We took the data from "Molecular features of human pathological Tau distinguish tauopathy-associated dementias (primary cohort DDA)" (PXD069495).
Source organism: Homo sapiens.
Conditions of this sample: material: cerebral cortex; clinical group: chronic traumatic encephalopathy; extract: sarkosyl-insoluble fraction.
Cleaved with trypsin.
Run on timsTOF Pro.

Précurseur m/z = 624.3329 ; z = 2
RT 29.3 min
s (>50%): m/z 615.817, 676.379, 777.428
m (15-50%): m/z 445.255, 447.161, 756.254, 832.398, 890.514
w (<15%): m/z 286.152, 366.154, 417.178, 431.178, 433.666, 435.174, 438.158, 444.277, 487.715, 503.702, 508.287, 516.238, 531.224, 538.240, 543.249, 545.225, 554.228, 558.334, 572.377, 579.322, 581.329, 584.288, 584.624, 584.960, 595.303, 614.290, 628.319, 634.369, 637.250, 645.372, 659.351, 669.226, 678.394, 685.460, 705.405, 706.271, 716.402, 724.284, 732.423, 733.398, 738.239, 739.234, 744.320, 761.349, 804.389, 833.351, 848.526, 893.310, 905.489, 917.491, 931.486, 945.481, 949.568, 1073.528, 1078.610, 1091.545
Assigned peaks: [(634.369, "y6"), (705.405, "y7 +A"), (905.489, "y9 +AE"), (1091.545, "y11 +GE"), (543.249, "b5"), (614.290, "b6 +A"), (761.349, "b7 +F"), (832.398, "b8 +A"), (945.481, "b9 +I"), (1073.528, "b11 +GA"), (286.152, "y3-NH3"), (744.320, "b7-NH3"), (917.491, "a9"), (615.817, "p-NH3++")]
Shortlist:
1. RGEAEAFAIGAR - 99%
Molecular formula: C53H86N18O17; Monoisotopic mass: 1246.6418 Da; Precursor mass error: +7.5 ppm; Matched intensity: 25%; Bonds covered: 8 of 11; Protein: Flotillin-1 (FLOT1, O75955); Organism: Homo sapiens; Neutral mass: 1246.651 Da; Termini: one end was not made by the enzyme; Order not shown by the fragments: G2-E3, A4-E5, G10-A11